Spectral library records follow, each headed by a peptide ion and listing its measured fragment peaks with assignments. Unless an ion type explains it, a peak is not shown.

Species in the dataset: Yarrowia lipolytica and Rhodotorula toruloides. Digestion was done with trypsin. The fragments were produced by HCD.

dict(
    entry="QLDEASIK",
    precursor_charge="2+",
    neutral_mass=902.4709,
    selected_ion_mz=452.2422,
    data={775.417: (6.5, "y7"), 739.360: (2.7, "b7-H2O"), 662.334: (48.9, "y6"), 644.323: (6.9, "y6-H2O"), 626.278: (12.3, "b6-H2O"), 547.307: (14.6, "y5"), 539.245: (4.4, "b5-H2O"), 529.297: (6.9, "y5-H2O"), 469.191: (3.8, "b4-NH3"), 468.208: (3.7, "b4-H2O"), 443.732: (5.7, "parent-NH3^2"), 443.236: (100.0, "parent-H2O^2"), 418.265: (21.8, "y4"), 403.145: (3.1, "DEAS internal"), 400.253: (2.0, "y4-H2O"), 347.227: (13.4, "y3"), 340.149: (7.0, "b3-NH3"), 339.165: (3.5, "b3-H2O"), 322.665: (4.4, "y6-H2O^2"), 316.112: (4.0, "DEA internal"), 260.196: (8.1, "y2"), 245.075: (11.5, "DE internal"), 242.149: (2.4, "b2"), 225.122: (10.5, "b2-NH3"), 224.138: (4.0, "b2-H2O"), 217.080: (2.6, "DE-CO internal"), 214.154: (10.6, "a2"), 147.112: (20.3, "y1"), 130.085: (9.4, "y1-NH3"), 129.101: (8.0, "y1-H2O")}
)
Assignment confidence: 99%

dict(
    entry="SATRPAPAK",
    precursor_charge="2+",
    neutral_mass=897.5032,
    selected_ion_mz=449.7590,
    data={811.472: (2.9, "y8"), 752.404: (100.0, "b8"), 740.439: (26.0, "y7"), 724.410: (56.9, "a8"), 723.416: (4.8, "y7-NH3"), 681.366: (3.7, "b7"), 584.314: (89.8, "b6"), 556.319: (18.7, "a6"), 513.276: (4.1, "b5"), 485.285: (3.8, "a5"), 483.293: (10.3, "y5"), 440.753: (11.5, "parent-H2O^2"), 416.224: (17.6, "b4"), 406.242: (6.6, "y8^2"), 376.700: (2.6, "b8^2"), 370.725: (3.0, "y7^2"), 367.701: (2.6, "b8-H2O^2"), 341.187: (19.8, "b7^2"), 315.201: (26.1, "y3"), 292.660: (10.6, "b6^2"), 260.123: (3.0, "b3"), 257.142: (4.2, "b5^2"), 218.149: (6.4, "y2"), 169.096: (7.0, "PA internal"), 159.075: (10.5, "b2"), 147.112: (49.9, "y1"), 141.101: (3.4, "PA-CO internal"), 131.081: (19.1, "a2"), 130.085: (32.3, "y1-NH3"), 129.101: (35.4, "y1-H2O")}
)
Assignment confidence: 99%

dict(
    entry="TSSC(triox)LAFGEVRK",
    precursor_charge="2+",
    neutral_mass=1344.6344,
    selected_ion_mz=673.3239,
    data={1157.559: (10.1, "y10"), 1070.527: (7.3, "y9"), 919.535: (11.6, "y8"), 806.451: (100.0, "y7"), 735.414: (80.8, "y6"), 664.318: (5.1, "parent-H2O^2"), 611.233: (14.6, "b6"), 593.226: (5.7, "b6-H2O"), 588.346: (63.5, "y5"), 540.196: (22.4, "b5"), 531.325: (6.2, "y4"), 512.201: (17.4, "a5"), 460.268: (19.2, "y8^2"), 427.111: (29.2, "b4"), 403.729: (16.7, "y7^2"), 402.281: (16.5, "y3"), 303.213: (9.0, "y2"), 276.118: (5.4, "b3"), 258.107: (5.1, "b3-H2O"), 161.091: (5.1, "a2"), 147.111: (5.5, "y1")}
)
Assignment confidence: 90%

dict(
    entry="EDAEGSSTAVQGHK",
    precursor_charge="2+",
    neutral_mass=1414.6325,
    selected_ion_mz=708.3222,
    data={1100.530: (23.4, "y11"), 971.490: (77.4, "y10"), 914.470: (24.8, "y9"), 827.438: (36.1, "y8"), 740.405: (19.5, "y7"), 699.320: (100.0, "parent-H2O^2"), 639.358: (16.2, "y6"), 586.289: (27.6, "y12^2"), 568.316: (10.8, "y5"), 550.771: (10.0, "y11^2"), 486.250: (10.8, "y10^2"), 469.253: (16.3, "y4"), 341.193: (13.5, "y3"), 316.114: (15.5, "b3"), 298.103: (11.8, "b3-H2O"), 245.077: (13.6, "b2"), 201.087: (10.5, "AE internal"), 147.112: (24.5, "y1"), 130.086: (9.0, "y1-NH3"), 129.102: (12.5, "y1-H2O")}
)
Assignment confidence: 99%